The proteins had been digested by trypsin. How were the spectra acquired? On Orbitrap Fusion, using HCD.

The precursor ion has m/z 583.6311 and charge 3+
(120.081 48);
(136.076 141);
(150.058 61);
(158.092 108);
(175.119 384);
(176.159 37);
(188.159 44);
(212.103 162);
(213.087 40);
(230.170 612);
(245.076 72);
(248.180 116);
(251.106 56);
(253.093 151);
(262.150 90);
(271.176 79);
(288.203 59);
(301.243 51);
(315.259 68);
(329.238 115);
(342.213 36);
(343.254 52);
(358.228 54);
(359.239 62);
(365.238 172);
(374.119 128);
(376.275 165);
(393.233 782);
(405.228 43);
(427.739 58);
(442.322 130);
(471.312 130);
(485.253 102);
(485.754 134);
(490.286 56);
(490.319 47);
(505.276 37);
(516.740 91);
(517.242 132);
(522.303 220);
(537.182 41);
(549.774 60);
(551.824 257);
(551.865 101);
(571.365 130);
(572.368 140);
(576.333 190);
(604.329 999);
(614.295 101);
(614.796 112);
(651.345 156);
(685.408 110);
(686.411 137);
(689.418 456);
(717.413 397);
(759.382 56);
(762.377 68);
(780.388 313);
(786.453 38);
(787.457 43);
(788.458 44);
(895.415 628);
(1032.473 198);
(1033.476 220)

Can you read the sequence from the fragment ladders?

The precursor m/z of 583.6311 at charge 3+ translates to a neutral mass of 1747.871 Da.

y ions in order from the C-terminus, measured from water plus a proton (19.018):
y1 175.119: +156.101 = R
y2 288.203: +113.084 = L/I
y3 359.239: +71.036 = A
y4 522.303: +163.064 = Y
y5 651.345: +129.042 = E
y6 780.388: +129.043 = E
y7 895.415: +115.027 = D
y8 1032.473: +137.058 = H
Going from the last y ion to the whole peptide (MH+): 716.41 = an unread stretch

b series, read from the N-terminus, beginning at a proton (1.007):
b1 393.233: +392.226 = Y with the terminal +229.16
b2 490.286: +97.053 = P
b3 604.329: +114.043 = N
b4 717.413: +113.084 = L/I

The peptide matched here is [+229.1629]-YPNIHDEEYALR; its mass is calculated as 1747.873 Da. These steps cannot tell L from I.

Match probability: 99%
Peak annotations: [(136.076, "immonium Y"), (158.092, "y1-NH3+"), (175.119, "y1+"), (212.103, "int(PN)"), (230.170, "cleaved tag"), (245.076, "int(DE)"), (253.093, "int(HD)"), (271.176, "y2-NH3+"), (288.203, "y2+"), (342.213, "y3-NH3+"), (359.239, "y3+"), (365.238, "a1+"), (374.119, "int(DEE)"), (393.233, "b1+"), (427.739, "b5++"), (485.253, "b6++"), (490.286, "b2+"), (505.276, "y4-NH3+"), (516.740, "y8++"), (522.303, "y4+"), (537.182, "int(DEEY)"), (549.774, "b7++"), (576.333, "a3+"), (604.329, "b3+"), (614.295, "b8++"), (614.796, "b8++ iso1"), (651.345, "y5+"), (689.418, "a4+"), (717.413, "b4+"), (762.377, "y6-H2O+"), (780.388, "y6+"), (895.415, "y7+"), (1032.473, "y8+"), (1033.476, "y8+ iso1")]